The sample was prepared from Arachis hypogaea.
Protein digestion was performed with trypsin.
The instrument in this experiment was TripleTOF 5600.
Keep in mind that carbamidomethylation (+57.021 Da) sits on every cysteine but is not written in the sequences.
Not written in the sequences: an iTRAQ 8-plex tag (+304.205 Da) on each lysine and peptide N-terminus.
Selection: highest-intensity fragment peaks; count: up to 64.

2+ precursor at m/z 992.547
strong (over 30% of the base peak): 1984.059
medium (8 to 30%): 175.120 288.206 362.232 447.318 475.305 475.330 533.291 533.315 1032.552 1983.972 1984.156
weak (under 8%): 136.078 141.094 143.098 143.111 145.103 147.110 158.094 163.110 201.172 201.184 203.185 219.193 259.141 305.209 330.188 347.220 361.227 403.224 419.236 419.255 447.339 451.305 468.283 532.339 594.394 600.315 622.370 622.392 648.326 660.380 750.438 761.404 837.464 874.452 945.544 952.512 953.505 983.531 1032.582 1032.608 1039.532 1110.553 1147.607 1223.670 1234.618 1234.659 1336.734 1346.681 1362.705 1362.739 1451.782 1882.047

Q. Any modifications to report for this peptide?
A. None to report.

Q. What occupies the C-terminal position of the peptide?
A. Arginine, written R.

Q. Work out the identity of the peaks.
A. y1+ at 175.12, y6+ at 648.33, y7+ at 761.40, y9+ at 945.54, y10+ at 1032.58, y11+ at 1147.61, y12+ at 1234.62, y13+ at 1362.71, b1+ at 362.23, b3+ at 622.39, b4+ at 750.44, b5+ at 837.46, b6+ at 952.51, b7+ at 1039.53, b8+ at 1110.55, b9+ at 1223.67, b10+ at 1336.73, b11+ at 1451.78, y1-NH3+ at 158.09, y2-NH3+ at 259.14, a2+ at 447.32, a3+ at 594.39, precursor-H2O++ at 983.53, precursor+ at 1984.06

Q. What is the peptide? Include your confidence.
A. GLFQSDSALLDSVATR
Chance of being right: 0.99
Other candidates: none close

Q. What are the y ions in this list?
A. y1, y6, y7, y9, y10, y11, y12 and y13.